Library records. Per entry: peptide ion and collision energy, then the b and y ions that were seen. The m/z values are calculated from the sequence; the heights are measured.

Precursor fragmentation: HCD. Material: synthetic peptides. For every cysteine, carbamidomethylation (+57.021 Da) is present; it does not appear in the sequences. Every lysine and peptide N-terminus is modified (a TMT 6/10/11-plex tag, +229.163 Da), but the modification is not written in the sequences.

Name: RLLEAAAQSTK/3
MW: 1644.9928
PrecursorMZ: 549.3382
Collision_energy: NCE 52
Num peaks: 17
193.639 46 b1^2
250.181 11 b2^2
306.723 18 b3^2
371.245 99 b4^2
376.276 100 y1
386.271 41 b1
406.763 31 b5^2
442.282 24 b6^2
477.323 47 y2
477.800 4 b7^2
499.355 8 b2
564.355 47 y3
612.439 10 b3
692.414 7 y4
741.482 46 b4
812.519 24 b5
883.556 12 b6

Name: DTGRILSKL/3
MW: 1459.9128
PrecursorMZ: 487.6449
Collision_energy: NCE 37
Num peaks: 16
132.102 4 y1
330.187 48 b4^2
345.197 43 b1
386.729 2 b5^2
443.271 4 b6^2
446.245 12 b2
486.787 5 b7^2
489.360 27 y2
503.266 15 b3
508.345 6 y7^2
558.869 100 y8^2
576.392 77 y3
659.367 2 b4
689.476 42 y4
802.560 19 y5
972.568 2 b7

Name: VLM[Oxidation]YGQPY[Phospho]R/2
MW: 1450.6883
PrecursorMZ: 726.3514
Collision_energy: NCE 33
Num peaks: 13
175.119 49 y1
329.239 100 b1
442.323 48 b2
515.201 40 y3
589.358 14 b3
700.281 24 y5
752.421 9 b4
809.443 8 b5
863.345 24 y6
937.501 25 b6
1010.380 8 y7
1123.464 13 y8
1277.584 6 b8

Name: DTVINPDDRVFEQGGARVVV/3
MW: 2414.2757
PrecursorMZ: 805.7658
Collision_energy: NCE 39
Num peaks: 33
118.086 3 y1
217.155 10 y2
345.197 49 b1
446.245 54 b2
472.324 3 y4
543.361 3 y5
545.313 89 b3
600.383 4 y6
628.328 12 b9^2
657.404 20 y7
658.397 60 b4
658.875 55 y12^2
677.862 2 b10^2
716.389 100 y13^2
751.396 4 b11^2
772.440 49 b5
785.463 25 y8
815.917 12 b12^2
822.429 9 y15^2
869.493 2 b6
879.450 6 y16^2
879.947 9 b13^2
908.457 3 b14^2
914.505 15 y9
935.992 7 y17^2
936.968 13 b15^2
972.487 6 b16^2
984.520 27 b7
985.526 11 y18^2
1036.050 15 y19^2
1061.574 25 y10
1099.547 12 b8
1160.642 14 y11

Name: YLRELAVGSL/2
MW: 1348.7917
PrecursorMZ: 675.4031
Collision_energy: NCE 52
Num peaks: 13
132.102 42 y1
219.134 25 y2
276.155 2 y3
375.224 3 y4
393.234 100 b1
452.776 8 b5^2
506.318 48 b2
566.340 5 b8^2
662.419 6 b3
791.461 9 b4
844.489 2 y8
904.545 4 b5
975.582 2 b6

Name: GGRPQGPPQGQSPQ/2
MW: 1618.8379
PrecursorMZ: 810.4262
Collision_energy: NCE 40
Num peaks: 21
147.076 31 y1
244.129 100 y2
287.192 3 b1
331.161 12 y3
344.213 2 b2
440.254 9 b7^2
488.780 4 b8^2
500.314 8 b3
552.809 6 b9^2
581.320 9 b10^2
597.367 1 b4
645.349 16 b11^2
688.865 6 b12^2
725.426 3 b5
782.447 4 b6
838.405 2 y8
976.553 1 b8
1104.611 2 b9
1161.633 4 b10
1289.691 2 b11
1376.723 1 b12

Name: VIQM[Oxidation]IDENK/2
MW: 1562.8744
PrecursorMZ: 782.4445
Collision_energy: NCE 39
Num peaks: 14
329.239 100 b1
376.276 31 y1
442.323 52 b2
490.319 28 y2
570.381 42 b3
619.361 45 y3
717.417 5 b4
734.388 24 y4
830.501 2 b5
847.472 19 y5
945.528 3 b6
994.508 2 y6
1122.566 2 y7
1235.650 3 y8

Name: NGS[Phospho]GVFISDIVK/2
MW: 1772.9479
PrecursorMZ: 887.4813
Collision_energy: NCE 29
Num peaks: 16
344.213 21 b1
376.276 100 y1
401.235 13 b2
475.344 25 y2
568.233 7 b3
588.428 58 y3
703.455 10 y4
724.323 19 b5
790.487 37 y5
871.391 8 b6
903.571 20 y6
984.475 11 b7
1050.640 29 y7
1186.534 13 b9
1206.729 35 y9
1398.687 7 b11

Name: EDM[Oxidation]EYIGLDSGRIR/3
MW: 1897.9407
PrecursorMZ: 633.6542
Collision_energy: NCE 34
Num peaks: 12
175.119 17 y1
294.682 100 y5^2
437.249 11 y8^2
474.240 17 b2
493.791 6 y9^2
575.322 17 y10^2
588.358 11 y5
621.275 6 b3
703.385 11 y6
750.318 22 b4
873.490 11 y8
913.381 11 b5

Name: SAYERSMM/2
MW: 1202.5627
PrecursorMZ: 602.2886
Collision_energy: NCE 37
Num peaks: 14
150.058 30 y1
281.099 16 y2
317.202 28 b1
368.131 3 y3
388.239 48 b2
418.727 68 b5^2
462.243 26 b6^2
524.232 47 y4
527.763 28 b7^2
551.303 100 b3
653.275 9 y5
680.345 97 b4
816.338 23 y6
887.375 44 y7